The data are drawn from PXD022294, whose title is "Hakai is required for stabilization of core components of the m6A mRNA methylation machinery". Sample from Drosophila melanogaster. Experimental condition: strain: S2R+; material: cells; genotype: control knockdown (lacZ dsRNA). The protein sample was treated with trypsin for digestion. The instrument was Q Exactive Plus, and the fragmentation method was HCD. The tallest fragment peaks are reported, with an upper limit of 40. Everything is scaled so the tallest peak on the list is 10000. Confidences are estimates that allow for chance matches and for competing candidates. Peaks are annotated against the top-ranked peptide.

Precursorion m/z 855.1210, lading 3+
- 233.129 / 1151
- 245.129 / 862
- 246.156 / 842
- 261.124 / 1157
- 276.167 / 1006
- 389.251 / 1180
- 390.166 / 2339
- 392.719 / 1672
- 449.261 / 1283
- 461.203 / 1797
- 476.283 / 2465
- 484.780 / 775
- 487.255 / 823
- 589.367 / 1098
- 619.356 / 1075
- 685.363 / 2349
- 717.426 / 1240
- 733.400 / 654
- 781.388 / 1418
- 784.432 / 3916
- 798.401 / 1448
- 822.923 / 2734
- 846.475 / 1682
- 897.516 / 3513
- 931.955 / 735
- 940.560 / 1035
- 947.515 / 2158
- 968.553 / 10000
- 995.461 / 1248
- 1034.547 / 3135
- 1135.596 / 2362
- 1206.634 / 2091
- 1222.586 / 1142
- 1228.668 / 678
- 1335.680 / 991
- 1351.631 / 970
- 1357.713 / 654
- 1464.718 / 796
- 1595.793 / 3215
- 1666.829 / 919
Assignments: 233.129 int. PY-CO, 261.124 int. PY, 276.167 y(2), 389.251 y(3), 390.166 int. PYE, 392.719 b(7)^2+, 449.261 b(8)^2+, 461.203 int. APYE, 476.283 y(4), 484.780 b(9)^2+, 589.367 y(5), 685.363 b(6), 717.426 y(6), 784.432 b(7), 798.401 y(14)^2+, 846.475 y(7), 897.516 b(8), 940.560 a(9), 947.515 y(8), 968.553 b(9), 1034.547 y(9), 1135.596 y(10), 1206.634 y(11), 1228.668 b(11), 1335.680 y(12), 1357.713 b(12), 1595.793 y(14), 1666.829 y(15)
Rank 1: RSEIAQVIAPYEATSTEQLSLTR [0.99]
PTMs: none
Calculated monoisotopic mass: 2562.3289 Da
Explained intensity: 81%
Stretches of unproven order: R1-Q6, P10-Y11, T22-R23
Another precursor seems to contribute: FPLENLDM[Oxidation]NPYIAR, charge 2, m/z 854.92; its peaks: 245.129 b(2), 246.156 y(2), 487.255 b(4), 619.356 y(5), 733.400 y(6), 995.461 y(8), 1222.586 y(10), 1351.631 y(11), 1464.718 y(12)